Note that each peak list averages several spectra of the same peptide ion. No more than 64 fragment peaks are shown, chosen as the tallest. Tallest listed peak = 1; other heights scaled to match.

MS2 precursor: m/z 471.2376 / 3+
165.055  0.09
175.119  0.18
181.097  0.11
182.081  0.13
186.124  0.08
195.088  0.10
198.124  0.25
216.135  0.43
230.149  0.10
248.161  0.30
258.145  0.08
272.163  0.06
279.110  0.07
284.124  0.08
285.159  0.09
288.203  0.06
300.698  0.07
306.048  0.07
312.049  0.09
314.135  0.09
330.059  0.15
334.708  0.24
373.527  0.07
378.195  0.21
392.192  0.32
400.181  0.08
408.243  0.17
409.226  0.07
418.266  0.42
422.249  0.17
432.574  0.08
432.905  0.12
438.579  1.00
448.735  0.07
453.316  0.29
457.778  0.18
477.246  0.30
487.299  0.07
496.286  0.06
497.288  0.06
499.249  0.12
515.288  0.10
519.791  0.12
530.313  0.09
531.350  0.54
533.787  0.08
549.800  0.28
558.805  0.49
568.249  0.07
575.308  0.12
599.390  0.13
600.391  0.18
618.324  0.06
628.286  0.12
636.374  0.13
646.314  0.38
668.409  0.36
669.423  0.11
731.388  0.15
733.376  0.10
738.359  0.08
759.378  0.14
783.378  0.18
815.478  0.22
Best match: S(+79.97)KSDVFHLGLTK (low); else SKS(+79.97)DVFHLGLTK (very low)
From protein: Uridine phosphorylase (udp, P12758)
Organism: Escherichia coli
Peak identities under the best match:
165.055  0.09 (n/a)
175.119  0.18 (n/a)
181.097  0.11 (n/a)
182.081  0.13 (n/a)
186.124  0.08 (n/a)
195.088  0.10 (n/a)
198.124  0.25 (b2-H3PO4+)
216.135  0.43 (internal KS)
230.149  0.10 (y2-H2O+)
248.161  0.30 (y2+)
258.145  0.08 (n/a)
272.163  0.06 (internal GLT)
279.110  0.07 (n/a)
284.124  0.08 (n/a)
285.159  0.09 (b3-H3PO4+)
288.203  0.06 (n/a)
300.698  0.07 (n/a)
306.048  0.07 (n/a)
312.049  0.09 (n/a)
314.135  0.09 (n/a)
330.059  0.15 (n/a)
334.708  0.24 (y6++)
373.527  0.07 (n/a)
378.195  0.21 (n/a)
392.192  0.32 (b7-H3PO4++)
400.181  0.08 (b4-H3PO4+)
408.243  0.17 (y7++)
409.226  0.07 (n/a)
418.266  0.42 (y4+)
422.249  0.17 (n/a)
432.574  0.08 (n/a)
432.905  0.12 (n/a)
438.579  1.00 (parent-H3PO4+++)
448.735  0.07 (b8-H3PO4++)
453.316  0.29 (n/a)
457.778  0.18 (y8++)
477.246  0.30 (b9-H3PO4++)
487.299  0.07 (n/a)
496.286  0.06 (n/a)
497.288  0.06 (internal VFHL)
499.249  0.12 (b5-H3PO4+)
515.288  0.10 (y9++)
519.791  0.12 (n/a)
530.313  0.09 (n/a)
531.350  0.54 (y5+)
533.787  0.08 (b10-H3PO4++)
549.800  0.28 (y10-H2O++)
558.805  0.49 (y10++)
568.249  0.07 (n/a)
575.308  0.12 (n/a)
599.390  0.13 (n/a)
600.391  0.18 (n/a)
618.324  0.06 (n/a)
628.286  0.12 (n/a)
636.374  0.13 (n/a)
646.314  0.38 (b6-H3PO4+)
668.409  0.36 (y6+)
669.423  0.11 (y6+ isotope)
731.388  0.15 (n/a)
733.376  0.10 (n/a)
738.359  0.08 (n/a)
759.378  0.14 (n/a)
783.378  0.18 (b7-H3PO4+)
815.478  0.22 (y7+)

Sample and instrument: The sample was prepared from Escherichia coli. Frag. method: HCD.